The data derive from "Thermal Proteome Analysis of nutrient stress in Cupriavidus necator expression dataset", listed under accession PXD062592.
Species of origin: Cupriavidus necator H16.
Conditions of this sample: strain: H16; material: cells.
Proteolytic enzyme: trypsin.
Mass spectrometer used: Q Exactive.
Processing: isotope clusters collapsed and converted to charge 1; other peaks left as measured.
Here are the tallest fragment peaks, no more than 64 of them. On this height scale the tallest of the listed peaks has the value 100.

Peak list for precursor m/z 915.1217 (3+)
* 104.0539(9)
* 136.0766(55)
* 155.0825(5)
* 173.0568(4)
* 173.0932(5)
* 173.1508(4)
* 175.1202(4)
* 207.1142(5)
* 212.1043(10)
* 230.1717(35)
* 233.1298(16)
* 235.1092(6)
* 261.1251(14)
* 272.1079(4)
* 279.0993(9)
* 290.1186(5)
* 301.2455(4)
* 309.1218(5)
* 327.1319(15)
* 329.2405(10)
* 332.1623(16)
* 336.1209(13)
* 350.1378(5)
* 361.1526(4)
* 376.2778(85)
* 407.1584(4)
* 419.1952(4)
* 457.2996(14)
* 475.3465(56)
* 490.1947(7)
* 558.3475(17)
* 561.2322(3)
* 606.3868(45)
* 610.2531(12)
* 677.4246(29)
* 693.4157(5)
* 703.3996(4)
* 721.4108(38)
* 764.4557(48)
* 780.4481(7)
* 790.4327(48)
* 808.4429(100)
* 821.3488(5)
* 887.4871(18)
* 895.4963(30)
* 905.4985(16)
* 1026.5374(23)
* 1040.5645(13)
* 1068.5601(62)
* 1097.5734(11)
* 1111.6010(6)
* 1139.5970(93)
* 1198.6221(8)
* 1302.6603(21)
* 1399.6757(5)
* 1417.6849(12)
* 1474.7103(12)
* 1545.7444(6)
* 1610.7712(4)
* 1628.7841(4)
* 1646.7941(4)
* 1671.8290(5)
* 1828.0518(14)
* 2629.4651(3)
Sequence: (+229.16)-VQTYSPYAYDGATAMMSAMVK(+229.16) - firm, 99%
Source protein: ABC-type transporter, periplasmic component: HAAT family (H16_A3630, Q0K5N4)
Residues: 305-325
Organism: Cupriavidus necator
Measured neutral mass: 2742.343 Da
Stretches of unproven order: none
Assigned peaks: 104.0539: immonium M, 136.0766: immonium Y, 155.0825: internal-AT-H2O, 173.0568: internal-DG, 173.0932: internal-AT, 207.1142: internal-YA-CO, 230.1717: tag ion, 233.1298: internal-PY-CO, 235.1092: internal-YA, 261.1251: internal-PY, 272.1079: internal-MSA-H2O, 279.0993: internal-YD, 290.1186: internal-MSA, 301.2455: a1, 329.2405: b1, 332.1623: internal-PYA, 336.1209: internal-YDG, 350.1378: internal-AYD, 376.2778: y1, 407.1584: internal-AYDG, 419.1952: internal-SPYA, 457.2996: b2, 475.3465: y2, 558.3475: b3, 606.3868: y3, 610.2531: internal-PYAYD, 677.4246: y4, 693.4157: a4, 703.3996: b4-H2O, 721.4108: b4, 764.4557: y5, 780.4481: a5, 790.4327: b5-H2O, 808.4429: b5, 887.4871: b6-H2O, 895.4963: y6, 905.4985: b6, 1026.5374: y7, 1040.5645: a7, 1068.5601: b7, 1097.5734: y8, 1111.6010: a8, 1139.5970: b8, 1198.6221: y9, 1302.6603: b9, 1399.6757: b10-H2O, 1417.6849: b10, 1474.7103: b11, 1545.7444: b12, 1628.7841: b13-H2O, 1646.7941: b13